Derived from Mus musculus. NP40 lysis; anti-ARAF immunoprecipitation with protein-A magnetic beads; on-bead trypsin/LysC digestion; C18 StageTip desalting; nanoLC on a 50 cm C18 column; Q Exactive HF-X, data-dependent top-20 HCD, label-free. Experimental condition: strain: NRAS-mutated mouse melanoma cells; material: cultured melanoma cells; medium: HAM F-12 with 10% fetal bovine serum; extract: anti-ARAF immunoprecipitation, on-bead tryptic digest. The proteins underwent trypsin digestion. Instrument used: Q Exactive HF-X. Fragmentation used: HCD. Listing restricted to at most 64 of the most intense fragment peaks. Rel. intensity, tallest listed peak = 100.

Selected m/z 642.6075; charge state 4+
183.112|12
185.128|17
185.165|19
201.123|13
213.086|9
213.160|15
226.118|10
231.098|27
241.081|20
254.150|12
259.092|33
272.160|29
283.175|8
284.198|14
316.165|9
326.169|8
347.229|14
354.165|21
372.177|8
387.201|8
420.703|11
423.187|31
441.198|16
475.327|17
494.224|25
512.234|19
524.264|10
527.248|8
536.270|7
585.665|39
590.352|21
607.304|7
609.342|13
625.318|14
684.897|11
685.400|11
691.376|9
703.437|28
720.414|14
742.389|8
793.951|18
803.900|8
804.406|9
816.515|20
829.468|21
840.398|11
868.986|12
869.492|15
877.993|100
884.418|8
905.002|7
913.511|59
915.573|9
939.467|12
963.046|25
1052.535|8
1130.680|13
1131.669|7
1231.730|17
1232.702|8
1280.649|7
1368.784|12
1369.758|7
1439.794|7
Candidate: EELSALVAPAFAHTSQVLIDKSLK
Probability correct: 99%
Modifications: none
Chemical formula: C116H191N29O36
Calculated monoisotopic mass: 2566.4007 Da
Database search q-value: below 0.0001
Measured neutral mass: 2566.401 Da
Fragment annotation:
183.112|12 (int. LS-H2O)
185.128|17 (int. AL)
185.165|19 (int. LV-CO)
201.123|13 (int. LS)
213.086|9 (none)
213.160|15 (int. LV)
226.118|10 (none)
231.098|27 (a2)
241.081|20 (b2-H2O)
254.150|12 (int. LSA-H2O)
259.092|33 (b2)
272.160|29 (int. LSA)
283.175|8 (none)
284.198|14 (int. ALV)
316.165|9 (int. PAF)
326.169|8 (none)
347.229|14 (y3)
354.165|21 (b3-H2O)
372.177|8 (b3)
387.201|8 (int. APAF)
420.703|11 (none)
423.187|31 (none)
441.198|16 (b4-H2O)
475.327|17 (y4)
494.224|25 (none)
512.234|19 (b5-H2O)
524.264|10 (int. PAFAH)
527.248|8 (none)
536.270|7 (none)
585.665|39 (y16+++)
590.352|21 (y5)
607.304|7 (none)
609.342|13 (y17+++)
625.318|14 (b6-H2O)
684.897|11 (y12++)
685.400|11 (y12++ M+1)
691.376|9 (none)
703.437|28 (y6)
720.414|14 (y13++)
742.389|8 (b7)
793.951|18 (y14++)
803.900|8 (none)
804.406|9 (none)
816.515|20 (y7)
829.468|21 (y15++)
840.398|11 (none)
868.986|12 (y16-H2O++)
869.492|15 (y16-NH3++)
877.993|100 (y16++)
884.418|8 (none)
905.002|7 (y17-NH3++)
913.511|59 (y17++)
915.573|9 (none)
939.467|12 (none)
963.046|25 (y18++)
1052.535|8 (none)
1130.680|13 (y10)
1131.669|7 (none)
1231.730|17 (y11)
1232.702|8 (none)
1280.649|7 (none)
1368.784|12 (y12)
1369.758|7 (none)
1439.794|7 (none)